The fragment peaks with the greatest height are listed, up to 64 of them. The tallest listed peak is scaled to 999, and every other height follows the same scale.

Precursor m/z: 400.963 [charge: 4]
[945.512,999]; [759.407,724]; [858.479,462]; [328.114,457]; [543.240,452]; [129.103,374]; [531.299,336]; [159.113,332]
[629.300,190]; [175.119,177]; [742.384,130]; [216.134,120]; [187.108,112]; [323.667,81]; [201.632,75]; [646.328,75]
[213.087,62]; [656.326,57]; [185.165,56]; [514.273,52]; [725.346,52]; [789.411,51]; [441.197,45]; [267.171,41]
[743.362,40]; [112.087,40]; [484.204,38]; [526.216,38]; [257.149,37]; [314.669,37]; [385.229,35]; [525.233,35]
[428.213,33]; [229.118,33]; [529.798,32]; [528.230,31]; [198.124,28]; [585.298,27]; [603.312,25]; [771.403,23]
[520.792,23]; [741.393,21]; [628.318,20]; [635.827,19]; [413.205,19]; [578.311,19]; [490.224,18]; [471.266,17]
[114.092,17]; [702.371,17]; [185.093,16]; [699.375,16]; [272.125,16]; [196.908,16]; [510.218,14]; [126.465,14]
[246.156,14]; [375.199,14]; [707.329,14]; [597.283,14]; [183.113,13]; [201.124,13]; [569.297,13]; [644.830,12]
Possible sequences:
- SKPDDLSVLDEARR, 98%
Modified residues: none | Chemical formula: C66H113N21O25 | Theoretical neutral mass: 1599.8216 Da | Bonds covered: 11 of 13 | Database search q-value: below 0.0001 | Stretches of unproven order: S1-K2, A12-R13
Assigned peaks:
[945.512,999] y8; [759.407,724] y6; [858.479,462] y7; [328.114,457] PDD internal; [543.240,452] b5; [129.103,374] none; [531.299,336] y4; [159.113,332] SV-CO internal
[629.300,190] y5-NH3; [175.119,177] y1; [742.384,130] y6-NH3; [216.134,120] b2; [187.108,112] SV internal; [323.667,81] y5(2+); [201.632,75] y3(2+); [646.328,75] y5
[213.087,62] PD internal; [656.326,57] b6; [185.165,56] none; [514.273,52] y4-NH3; [725.346,52] b7-H2O; [789.411,51] none; [441.197,45] PDDL internal; [267.171,41] none
[743.362,40] b7; [112.087,40] imm(R-NH3); [484.204,38] none; [526.216,38] b5-NH3; [257.149,37] y4-H2O(2+); [314.669,37] none; [385.229,35] y3-NH3; [525.233,35] b5-H2O
[428.213,33] b4; [229.118,33] DL internal; [529.798,32] y9(2+); [528.230,31] PDDLS internal; [198.124,28] b2-H2O; [585.298,27] none; [603.312,25] none; [771.403,23] none
[520.792,23] y9-H2O(2+); [741.393,21] y6-H2O; [628.318,20] y5-H2O; [635.827,19] y11-H2O(2+); [413.205,19] b8-NH3(2+); [578.311,19] y10-H2O(2+); [490.224,18] none; [471.266,17] none
[114.092,17] none; [702.371,17] none; [185.093,16] PD-CO internal; [699.375,16] none; [272.125,16] b5(2+); [196.908,16] none; [510.218,14] none; [126.465,14] none
[246.156,14] none; [375.199,14] none; [707.329,14] none; [597.283,14] none; [183.113,13] LS-H2O internal; [201.124,13] LS internal; [569.297,13] none; [644.830,12] y11(2+)

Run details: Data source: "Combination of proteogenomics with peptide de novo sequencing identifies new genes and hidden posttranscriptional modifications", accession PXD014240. The sample derives from Sordaria macrospora. Sample conditions: strain: R19027 (wild type); genotype: wild type; genome: PRJNA391581; material: mycelium; time: 7 days; medium: BMM liquid medium; method: trypsin digestion, pH 8. Proteins were proteolysed with trypsin.